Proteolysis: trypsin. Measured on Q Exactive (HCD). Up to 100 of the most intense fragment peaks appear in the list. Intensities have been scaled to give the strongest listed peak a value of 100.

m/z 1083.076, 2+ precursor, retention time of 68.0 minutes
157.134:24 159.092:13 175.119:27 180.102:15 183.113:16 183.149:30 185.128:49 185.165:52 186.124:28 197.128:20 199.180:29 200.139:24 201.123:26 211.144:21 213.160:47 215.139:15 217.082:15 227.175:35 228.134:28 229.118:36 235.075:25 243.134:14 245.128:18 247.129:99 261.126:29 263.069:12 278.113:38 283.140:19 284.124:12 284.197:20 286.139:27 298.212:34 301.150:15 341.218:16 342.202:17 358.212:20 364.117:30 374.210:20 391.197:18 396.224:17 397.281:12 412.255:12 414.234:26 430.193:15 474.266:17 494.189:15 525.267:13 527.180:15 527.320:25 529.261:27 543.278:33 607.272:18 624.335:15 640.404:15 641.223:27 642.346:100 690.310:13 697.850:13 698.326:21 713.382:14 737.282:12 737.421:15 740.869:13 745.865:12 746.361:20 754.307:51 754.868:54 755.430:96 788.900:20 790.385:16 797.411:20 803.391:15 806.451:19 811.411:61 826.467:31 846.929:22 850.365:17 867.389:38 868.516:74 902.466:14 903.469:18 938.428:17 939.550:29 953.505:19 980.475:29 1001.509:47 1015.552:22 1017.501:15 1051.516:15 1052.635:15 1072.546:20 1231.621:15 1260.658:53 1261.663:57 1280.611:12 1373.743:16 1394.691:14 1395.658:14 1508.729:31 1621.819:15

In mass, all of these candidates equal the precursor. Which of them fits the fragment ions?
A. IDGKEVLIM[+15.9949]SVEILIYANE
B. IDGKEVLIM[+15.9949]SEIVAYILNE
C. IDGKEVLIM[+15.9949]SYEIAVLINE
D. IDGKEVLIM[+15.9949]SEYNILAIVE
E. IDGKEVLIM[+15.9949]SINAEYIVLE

D fits best. The number of matched b and y ions is 8 for A, 9 for B, 10 for C, 17 for D and 10 for E.

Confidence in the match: 99%
Fragment matches:
201.123 a2
229.118 b2
247.129 y2
284.197 int(AIV)
286.139 b3
298.212 int(ILA)
301.150 int(DGK)
341.218 int(NIL)
342.202 y3-H2O
364.117 int(M[+15.9949]SE)
374.210 int(LIM[+15.9949])
391.197 int(YNI)
396.224 b4-H2O
397.281 int(LAIV)
412.255 int(NILA)
414.234 b4
430.193 int(DGKE)
494.189 int(SEYN)
525.267 b5-H2O
527.180 int(M[+15.9949]SEY)
543.278 b5
624.335 b6-H2O
642.346 b6
697.850 b12++
737.421 b7-H2O
745.865 b13-H2O++
746.361 b13-NH3++
754.868 b13++
755.430 b7
811.411 b14++
868.516 b8
903.469 b16++
1015.552 b9
1231.621 b11
1280.611 y11-NH3
1394.691 b12
1508.729 b13
1621.819 b14